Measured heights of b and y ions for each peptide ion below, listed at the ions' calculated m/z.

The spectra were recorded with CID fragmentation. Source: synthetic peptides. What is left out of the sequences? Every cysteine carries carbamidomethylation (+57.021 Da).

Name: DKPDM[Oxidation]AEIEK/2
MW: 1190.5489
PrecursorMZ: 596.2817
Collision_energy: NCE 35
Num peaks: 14
244.129 8 b2
276.155 2 y2
389.239 5 y3
456.209 6 b4
474.721 33 y8++
518.282 2 y4
538.768 45 y9++
589.319 2 y5
736.355 10 y6
803.324 4 b7
851.382 4 y7
916.408 4 b8
948.434 100 y8
1045.451 6 b9

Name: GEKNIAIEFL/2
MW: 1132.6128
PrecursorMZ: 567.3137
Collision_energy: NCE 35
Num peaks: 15
279.170 21 y2
408.213 45 y3
428.232 2 b8++
429.209 2 b4
501.766 29 b9++
521.297 11 y4
542.293 14 b5
592.334 9 y5
613.330 13 b6
705.418 2 y6
726.414 100 b7
819.461 2 y7
855.457 32 b8
947.556 2 y8
1002.525 8 b9

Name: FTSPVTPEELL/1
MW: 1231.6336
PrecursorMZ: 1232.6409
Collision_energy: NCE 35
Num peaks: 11
503.271 2 y4
600.324 100 y5
633.324 9 b6
701.372 46 y6
730.377 1 b7
800.440 3 y7
859.420 8 b8
897.493 79 y8
984.525 46 y9
988.462 27 b9
1101.546 71 b10

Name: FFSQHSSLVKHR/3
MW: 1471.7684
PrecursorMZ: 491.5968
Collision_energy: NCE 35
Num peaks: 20
175.119 3 y1
295.144 9 b2
312.178 5 y2
326.716 1 y5++
370.232 2 y6++
382.176 5 b3
413.748 5 y7++
440.273 7 y3
467.725 3 b8++
482.278 22 y8++
539.341 3 y4
546.307 5 y9++
581.306 5 b10++
589.823 100 y10++
649.836 1 b11++
652.425 1 y5
663.357 22 y11++
739.457 3 y6
826.489 3 y7
1033.510 1 b9

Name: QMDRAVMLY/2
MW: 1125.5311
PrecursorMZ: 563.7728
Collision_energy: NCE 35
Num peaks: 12
182.081 16 y1
295.165 31 y2
351.174 4 b6++
416.694 24 b7++
426.206 18 y3
473.236 100 b8++
531.234 2 b4
602.271 2 b5
701.340 33 b6
832.380 51 b7
867.439 4 y7
945.464 25 b8

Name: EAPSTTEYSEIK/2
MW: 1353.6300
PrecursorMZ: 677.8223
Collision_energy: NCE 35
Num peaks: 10
260.197 1 y2
476.271 4 y4
577.782 100 y10++
613.301 2 y11++
639.335 6 y5
768.377 6 y6
869.425 8 y7
970.473 3 y8
1057.505 1 y9
1154.558 4 y10

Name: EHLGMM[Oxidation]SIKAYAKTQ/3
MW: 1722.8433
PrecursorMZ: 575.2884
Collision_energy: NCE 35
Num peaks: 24
248.124 4 y2
267.109 8 b2
376.219 2 y3
380.193 7 b3
405.229 9 y7++
437.214 11 b4
447.256 7 y4
461.771 2 y8++
505.287 4 y9++
522.254 2 b9++
557.773 18 b10++
578.805 4 y10++
610.320 7 y5
639.305 1 b11++
644.325 9 y11++
672.836 86 y12++
674.823 3 b12++
681.357 10 y6
715.290 1 b6
729.378 100 y13++
738.871 6 b13++
789.394 11 b14++
809.452 3 y7
915.406 1 b8

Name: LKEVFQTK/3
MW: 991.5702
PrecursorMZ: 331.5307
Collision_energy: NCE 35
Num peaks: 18
121.597 1 b2++
147.113 8 y1
186.118 1 b3++
188.613 5 y3++
235.652 5 b4++
242.186 6 b2
248.160 35 y2
262.147 38 y4++
309.186 50 b5++
311.682 3 y5++
371.229 5 b3
373.216 16 b6++
376.219 85 y3
423.740 6 b7++
440.250 100 y7++
470.297 25 b4
523.287 30 y4
617.366 5 b5